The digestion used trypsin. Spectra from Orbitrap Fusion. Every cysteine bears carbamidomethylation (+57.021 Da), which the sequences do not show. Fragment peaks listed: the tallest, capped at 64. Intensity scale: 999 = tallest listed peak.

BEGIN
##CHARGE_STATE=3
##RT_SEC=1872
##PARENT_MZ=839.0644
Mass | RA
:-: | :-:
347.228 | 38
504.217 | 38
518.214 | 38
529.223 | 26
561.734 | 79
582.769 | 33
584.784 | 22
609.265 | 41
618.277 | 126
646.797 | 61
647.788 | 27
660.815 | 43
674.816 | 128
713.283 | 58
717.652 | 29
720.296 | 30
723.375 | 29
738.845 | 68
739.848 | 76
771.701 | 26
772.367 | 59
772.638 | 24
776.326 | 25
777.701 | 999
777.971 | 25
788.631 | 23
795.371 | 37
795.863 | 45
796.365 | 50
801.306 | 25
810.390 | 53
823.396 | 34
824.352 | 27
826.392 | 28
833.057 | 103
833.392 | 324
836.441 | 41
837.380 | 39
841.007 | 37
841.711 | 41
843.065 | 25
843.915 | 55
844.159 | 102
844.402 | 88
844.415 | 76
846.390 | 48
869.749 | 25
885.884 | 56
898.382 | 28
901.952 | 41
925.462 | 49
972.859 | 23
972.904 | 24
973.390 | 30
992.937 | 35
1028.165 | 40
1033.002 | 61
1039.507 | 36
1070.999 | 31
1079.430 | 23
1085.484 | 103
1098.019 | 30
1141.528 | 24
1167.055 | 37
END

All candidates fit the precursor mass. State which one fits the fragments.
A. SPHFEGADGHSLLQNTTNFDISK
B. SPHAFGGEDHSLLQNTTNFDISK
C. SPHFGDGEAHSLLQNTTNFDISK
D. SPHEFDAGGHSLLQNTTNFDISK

D, peptide SPHEFDAGGHSLLQNTTNFDISK. b and y ion matches: 13 for A, 13 for B, 13 for C and 15 for D.

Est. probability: 99%
Peak labels: y3 = 347.228; y6 = 723.375; y8 = 925.462; y9 = 1039.507; y17^2+ = 901.952; y19^2+ = 1033.002; y21^3+ = 777.701; b6 = 713.283; b10^2+ = 518.214; b11^2+ = 561.734; b12^2+ = 618.277; b13^2+ = 674.816; b14^2+ = 738.845; b15^2+ = 795.863; b16^2+ = 846.390; b21^2+ = 1141.528; b12-18^2+ = 609.265; b16-18^2+ = 837.380; p-18^3+ = 833.057; p-17^3+ = 833.392; b15^2+ iso1 = 796.365